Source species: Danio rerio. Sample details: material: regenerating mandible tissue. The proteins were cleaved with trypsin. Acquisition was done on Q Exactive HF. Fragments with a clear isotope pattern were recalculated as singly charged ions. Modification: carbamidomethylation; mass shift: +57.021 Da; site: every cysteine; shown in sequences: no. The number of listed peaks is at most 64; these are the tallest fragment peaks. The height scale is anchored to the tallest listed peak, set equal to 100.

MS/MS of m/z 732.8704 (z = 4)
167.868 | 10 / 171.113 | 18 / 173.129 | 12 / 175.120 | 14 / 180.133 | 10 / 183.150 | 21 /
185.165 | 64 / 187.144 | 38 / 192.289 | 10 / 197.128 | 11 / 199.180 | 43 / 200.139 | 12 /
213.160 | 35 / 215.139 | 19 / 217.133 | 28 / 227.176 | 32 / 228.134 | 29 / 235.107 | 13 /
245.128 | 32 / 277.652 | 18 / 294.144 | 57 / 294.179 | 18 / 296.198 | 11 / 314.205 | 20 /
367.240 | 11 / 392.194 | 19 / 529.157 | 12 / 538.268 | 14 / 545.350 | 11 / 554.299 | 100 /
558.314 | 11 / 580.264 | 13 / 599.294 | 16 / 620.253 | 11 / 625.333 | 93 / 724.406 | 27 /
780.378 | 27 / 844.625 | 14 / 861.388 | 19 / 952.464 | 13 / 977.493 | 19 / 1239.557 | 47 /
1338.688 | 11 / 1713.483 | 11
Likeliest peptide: VLTLSEDSPYETLHSFISNAVAPYFK, tentative, 60% / none of these, tentative, 40%
Assigned peaks: 185.165 = a2 | 213.160 = b2 | 277.652 = y4++ | 294.179 = y2 | 296.198 = b3-H2O | 314.205 = b3 | 554.299 = y4 | 625.333 = y5 | 724.406 = y6